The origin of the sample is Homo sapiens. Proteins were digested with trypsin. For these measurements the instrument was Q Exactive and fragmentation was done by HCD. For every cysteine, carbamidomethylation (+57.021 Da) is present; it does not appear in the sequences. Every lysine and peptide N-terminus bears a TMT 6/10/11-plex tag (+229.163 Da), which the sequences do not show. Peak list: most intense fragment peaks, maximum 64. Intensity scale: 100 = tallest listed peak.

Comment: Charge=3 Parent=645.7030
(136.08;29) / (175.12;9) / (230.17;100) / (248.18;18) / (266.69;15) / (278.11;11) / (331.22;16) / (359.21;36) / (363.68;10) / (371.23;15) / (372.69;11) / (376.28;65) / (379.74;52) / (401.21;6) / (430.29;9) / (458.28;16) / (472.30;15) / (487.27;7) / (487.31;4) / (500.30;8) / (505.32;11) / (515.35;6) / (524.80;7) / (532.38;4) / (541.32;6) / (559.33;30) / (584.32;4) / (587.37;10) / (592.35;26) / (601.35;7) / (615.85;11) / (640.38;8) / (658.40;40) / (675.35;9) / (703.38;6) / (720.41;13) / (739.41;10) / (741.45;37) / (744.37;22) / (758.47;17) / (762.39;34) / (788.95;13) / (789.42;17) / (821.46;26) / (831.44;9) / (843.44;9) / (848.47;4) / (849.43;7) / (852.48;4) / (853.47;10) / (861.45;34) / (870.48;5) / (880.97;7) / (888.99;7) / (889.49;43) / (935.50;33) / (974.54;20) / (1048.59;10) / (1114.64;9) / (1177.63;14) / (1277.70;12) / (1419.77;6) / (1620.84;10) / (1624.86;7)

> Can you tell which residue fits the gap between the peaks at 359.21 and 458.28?
The separation is 99.07, consistent with valine (V) at residue mass 99.07.

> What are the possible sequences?
EVTVYNLEPERK
Confidence: 99%

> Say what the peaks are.
y1 = 376.28, y2 = 532.38, y2(2+) = 266.69, y4 = 758.47, y4(2+) = 379.74, y7 = 1114.64, y8 = 1277.70, y10(2+) = 739.41, y11(2+) = 788.95, b1 = 359.21, b2 = 458.28, b3 = 559.33, b4 = 658.40, b5 = 821.46, b6 = 935.50, b7 = 1048.59, b8 = 1177.63, y2-NH3 = 515.35, y4-NH3 = 741.45, y4-NH3(2+) = 371.23, y5-NH3 = 870.48, b3-H2O = 541.32, b4-H2O = 640.38, a2 = 430.29, int YN = 278.11, Imm-Y = 136.08, whole tag = 230.17

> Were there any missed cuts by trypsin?
The number of missed sites is 1: after R11.

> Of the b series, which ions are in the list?
b1, b2, b3, b4, b5, b6, b7 and b8.

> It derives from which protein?
Tenascin-X (TNXB, P22105), residues 1526 to 1537.